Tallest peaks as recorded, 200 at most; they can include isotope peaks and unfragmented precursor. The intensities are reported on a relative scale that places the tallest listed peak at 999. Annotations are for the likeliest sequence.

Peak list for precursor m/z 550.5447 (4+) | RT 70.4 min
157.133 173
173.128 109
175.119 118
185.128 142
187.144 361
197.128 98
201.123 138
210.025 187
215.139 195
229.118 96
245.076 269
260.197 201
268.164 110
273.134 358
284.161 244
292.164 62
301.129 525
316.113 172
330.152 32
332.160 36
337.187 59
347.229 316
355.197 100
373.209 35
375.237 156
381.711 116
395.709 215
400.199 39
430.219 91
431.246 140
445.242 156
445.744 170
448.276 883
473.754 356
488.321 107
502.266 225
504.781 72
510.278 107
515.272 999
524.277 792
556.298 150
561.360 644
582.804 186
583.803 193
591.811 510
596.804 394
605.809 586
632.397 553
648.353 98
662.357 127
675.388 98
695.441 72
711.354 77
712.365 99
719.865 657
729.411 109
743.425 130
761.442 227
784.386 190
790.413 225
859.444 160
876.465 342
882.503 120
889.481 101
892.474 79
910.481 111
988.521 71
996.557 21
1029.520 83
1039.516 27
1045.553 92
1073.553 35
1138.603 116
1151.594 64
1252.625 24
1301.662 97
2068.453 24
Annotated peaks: 260.197 = y(2), 347.229 = y(3), 448.276 = y(4), 561.360 = y(5), 632.397 = y(6), 761.442 = y(7), 876.465 = y(8), 301.129 = b(2), 400.199 = b(3), 556.298 = b(4), 790.413 = b(6), 395.709 = b(6)++, 889.481 = b(7), 445.242 = b(7)++, 473.754 = b(8)++, 524.277 = b(9)++, 605.809 = b(10)++, 662.357 = b(11)++, 719.865 = b(12)++, 784.386 = b(13)++, 431.246 = y(4)-NH3, 743.425 = y(7)-H2O, 859.444 = y(8)-NH3, 515.272 = b(9)-H2O++, 596.804 = b(10)-H2O++, 711.354 = b(12)-NH3++, 273.134 = a(2), 157.133 = int AI-CO, 173.128 = int SI-CO, 185.128 = int AI, 187.144 = int IT-CO, 197.128 = int IT-H2O, 201.123 = int SI, 215.139 = int IT, 229.118 = int LD, 245.076 = int DE, 316.113 = int DEA, 373.209 = int AITS, 445.744 = b(7)++ iso1
Best candidate: HYVRPHVGTYLDEAITSIK (prob. 0.99)
Modifications: none
Molecular formula: C100H155N27O29
Monoisotopic mass: 2198.1484 Da
Precursor error: +0.6 ppm
Explained intensity: 73%
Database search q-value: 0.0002
Cleavage: one end was not made by the enzyme
Residues the ladder does not order: H1-Y2, P5-H6, I18-K19

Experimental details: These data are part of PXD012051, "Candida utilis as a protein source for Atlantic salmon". In terms of species, the sample is from Salmo salar. Plasma diluted to 40 µg protein, in-solution trypsin digestion, ZipTip C18 cleanup; nanoLC on 50 cm Acclaim PepMap C18 coupled to Q Exactive, DDA top-10 HCD, label-free MS1 quantification with MaxQuant. The sample: material: blood plasma. The proteins had been digested by trypsin. The data come from Q Exactive.